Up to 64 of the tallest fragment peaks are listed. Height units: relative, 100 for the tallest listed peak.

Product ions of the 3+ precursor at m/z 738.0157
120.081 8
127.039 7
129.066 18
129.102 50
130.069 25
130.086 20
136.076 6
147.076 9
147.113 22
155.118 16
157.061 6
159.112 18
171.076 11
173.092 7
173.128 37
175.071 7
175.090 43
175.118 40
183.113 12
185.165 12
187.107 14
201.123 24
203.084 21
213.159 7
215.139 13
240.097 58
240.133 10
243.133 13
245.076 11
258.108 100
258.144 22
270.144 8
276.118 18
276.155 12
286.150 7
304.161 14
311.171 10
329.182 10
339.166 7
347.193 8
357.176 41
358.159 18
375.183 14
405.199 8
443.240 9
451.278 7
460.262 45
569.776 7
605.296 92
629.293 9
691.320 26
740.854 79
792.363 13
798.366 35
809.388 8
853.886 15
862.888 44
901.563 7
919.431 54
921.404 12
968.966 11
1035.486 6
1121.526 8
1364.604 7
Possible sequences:
#1 SSTVIEDVGDASLEYADRER	0.99
Modified residues: none
Precursor error: -1.7 ppm
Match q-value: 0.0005
Observed mass: 2211.025 Da
Fragment ions:
258.108	b3-H2O
605.296	y10(2+)
740.854	y13(2+)
919.431	y16(2+)
460.262	y3
862.888	y15(2+)
357.176	b4-H2O
175.118	y1
173.128	int TV-CO
798.366	y14(2+)
691.320	y12(2+)
201.123	int TV
276.118	b3
358.159	int IED
853.886	y15-H2O(2+)
304.161	y2
375.183	b4
792.363	y6-NH3
243.133	int IE
215.139	int IE-CO
183.113	int TV-H2O
921.404	y7-NH3
185.165	int VI-CO
968.966	y17(2+)
245.076	int ED
629.293	y5-NH3
147.076	a2
443.240	y3-NH3
809.388	y6
1121.526	y9-NH3
347.193	a4
405.199	y6(2+)
213.159	int VI
286.150	y2-H2O
569.776	y9(2+)
1364.604	y12-NH3
175.071	b2
157.061	b2-H2O
136.076	imm. Y

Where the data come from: Protease: trypsin. MS instrument: Q Exactive | fragmentation: HCD.